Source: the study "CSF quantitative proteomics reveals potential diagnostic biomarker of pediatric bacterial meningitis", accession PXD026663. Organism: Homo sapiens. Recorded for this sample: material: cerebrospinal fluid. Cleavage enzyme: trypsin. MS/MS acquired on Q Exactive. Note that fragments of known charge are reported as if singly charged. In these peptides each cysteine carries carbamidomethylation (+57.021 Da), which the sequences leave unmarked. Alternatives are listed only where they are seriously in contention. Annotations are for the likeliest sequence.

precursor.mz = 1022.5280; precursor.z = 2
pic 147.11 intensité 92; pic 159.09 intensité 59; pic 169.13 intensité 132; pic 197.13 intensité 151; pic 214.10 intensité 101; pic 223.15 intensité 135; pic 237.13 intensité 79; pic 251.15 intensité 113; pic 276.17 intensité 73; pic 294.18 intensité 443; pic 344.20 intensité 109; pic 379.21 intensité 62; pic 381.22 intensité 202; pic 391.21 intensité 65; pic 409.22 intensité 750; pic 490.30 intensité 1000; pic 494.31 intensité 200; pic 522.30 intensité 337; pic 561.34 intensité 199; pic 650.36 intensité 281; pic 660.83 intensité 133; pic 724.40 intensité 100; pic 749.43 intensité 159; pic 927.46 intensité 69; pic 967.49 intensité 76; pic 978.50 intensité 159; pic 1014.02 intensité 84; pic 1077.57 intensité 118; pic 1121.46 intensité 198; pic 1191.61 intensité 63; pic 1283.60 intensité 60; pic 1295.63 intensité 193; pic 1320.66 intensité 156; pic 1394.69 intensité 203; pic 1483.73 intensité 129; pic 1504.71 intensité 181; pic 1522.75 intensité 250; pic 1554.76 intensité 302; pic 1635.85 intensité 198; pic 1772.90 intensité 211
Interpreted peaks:
mz,ion
147.11,y1
294.18,y2
490.30,y4
561.34,y5
724.40,y6
967.49,y8
1295.63,y11
1394.69,y12
1522.75,y13
1635.85,y14
1772.90,y15
409.22,b4
522.30,b5
650.36,b6
749.43,b7
978.50,b9
1077.57,b10
1191.61,b11
1320.66,b12
660.83,b12++
1554.76,b14
276.17,y2-H2O
391.21,b4-H2O
381.22,a4
494.31,a5
1014.02,prec-NH3++
169.13,int. PV-CO
197.13,int. PV
223.15,int. HI-CO
237.13,int. VH
251.15,int. HI
344.20,int. PVF
379.21,int. HIQ
ID: ATVHIQVNDVNEYAPVFK [99%]
PTMs: none | Mass error: -0.5 ppm | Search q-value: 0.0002 | Protein's organism: Homo sapiens | Precursor neutral mass: 2043.041 Da